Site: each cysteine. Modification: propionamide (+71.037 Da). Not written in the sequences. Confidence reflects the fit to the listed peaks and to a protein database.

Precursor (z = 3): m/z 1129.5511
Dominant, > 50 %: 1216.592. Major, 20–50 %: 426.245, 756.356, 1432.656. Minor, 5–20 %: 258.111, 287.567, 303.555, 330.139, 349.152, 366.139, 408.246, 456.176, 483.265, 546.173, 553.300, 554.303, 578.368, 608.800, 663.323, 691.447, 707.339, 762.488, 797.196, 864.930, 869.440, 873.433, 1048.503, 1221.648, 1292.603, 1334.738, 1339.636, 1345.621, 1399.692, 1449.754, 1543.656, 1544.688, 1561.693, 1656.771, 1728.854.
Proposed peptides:
* ILHTLLASGEDALDFTQESEPSYISDAGPPGR (90%)
Modifications: none | Monoisotopic mass: 3385.6314 Da | Precursor mass error: +0.0 ppm | Intensity explained: 66% | Cleavages seen: 15 of 31 | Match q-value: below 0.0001 | Protein: Nuclear pore complex protein Nup93 (NUP93, A5PJZ5) | Protein positions: 144-175 | Neutral mass: 3385.631 Da | Order not fixed by the main ion series: I1-L5, S8-A12, F15-Q17, P21-Y23, S25-D26, P29-R32
Explained peaks:
mz,ion
1216.592,y12
756.356,y8
1432.656,y14
426.245,y4
554.303,y6
483.265,y5
869.440,y9
1544.688,y15-NH3
1561.693,y15
608.800,y12²⁺
691.447,b6
1334.738,b13
1221.648,b12
1449.754,b14
1345.621,y13
762.488,b7
578.368,b5

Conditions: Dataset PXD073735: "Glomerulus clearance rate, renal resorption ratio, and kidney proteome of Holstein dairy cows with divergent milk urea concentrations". The sample derives from Bos taurus. The sample: strain: German Holstein; material: kidney cortex and medulla; medium: total mixed ration, 15% crude protein. The protease here was trypsin. Source instrument: Q Exactive HF.